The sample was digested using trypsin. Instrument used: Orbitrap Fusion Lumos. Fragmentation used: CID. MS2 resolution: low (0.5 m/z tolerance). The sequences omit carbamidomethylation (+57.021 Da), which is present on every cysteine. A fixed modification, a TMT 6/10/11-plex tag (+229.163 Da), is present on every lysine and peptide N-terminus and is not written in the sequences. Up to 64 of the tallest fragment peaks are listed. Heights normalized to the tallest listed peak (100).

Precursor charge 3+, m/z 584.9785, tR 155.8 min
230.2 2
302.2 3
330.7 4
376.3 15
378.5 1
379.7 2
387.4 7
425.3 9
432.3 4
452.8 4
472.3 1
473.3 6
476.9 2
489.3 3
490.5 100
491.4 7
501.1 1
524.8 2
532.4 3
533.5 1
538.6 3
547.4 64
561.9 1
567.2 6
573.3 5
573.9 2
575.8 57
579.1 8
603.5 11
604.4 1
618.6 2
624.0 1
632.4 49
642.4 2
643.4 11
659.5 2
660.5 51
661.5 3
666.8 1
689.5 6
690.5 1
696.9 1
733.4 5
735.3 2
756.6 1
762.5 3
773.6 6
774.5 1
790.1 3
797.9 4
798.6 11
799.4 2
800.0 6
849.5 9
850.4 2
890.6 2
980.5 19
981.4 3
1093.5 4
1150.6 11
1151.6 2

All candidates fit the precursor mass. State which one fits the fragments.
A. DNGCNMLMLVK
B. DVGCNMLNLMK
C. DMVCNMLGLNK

Select C (DMVCNMLGLNK). Matched b and y ions: 2 for A, 4 for B and 14 for C.

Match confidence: 0.99
Interpreted peaks: 302.2 -> y3(2+), 330.7 -> y4(2+), 376.3 -> y1, 387.4 -> y5(2+), 425.3 -> b5(2+), 452.8 -> y6(2+), 473.3 -> y2-NH3, 490.5 -> y2 or b6(2+), 547.4 -> a3 or b7(2+), 575.8 -> b8(2+), 579.1 -> parent-H2O(3+), 603.5 -> y3, 604.4 -> y3 isotope, 632.4 -> b9(2+), 642.4 -> y4-H2O, 643.4 -> y4-NH3, 660.5 -> y4, 661.5 -> y4 isotope, 689.5 -> b10(2+), 773.6 -> y5, 774.5 -> y5 isotope, 849.5 -> b5, 850.4 -> b5 isotope, 980.5 -> b6, 981.4 -> b6 isotope, 1093.5 -> b7, 1150.6 -> b8, 1151.6 -> b8 isotope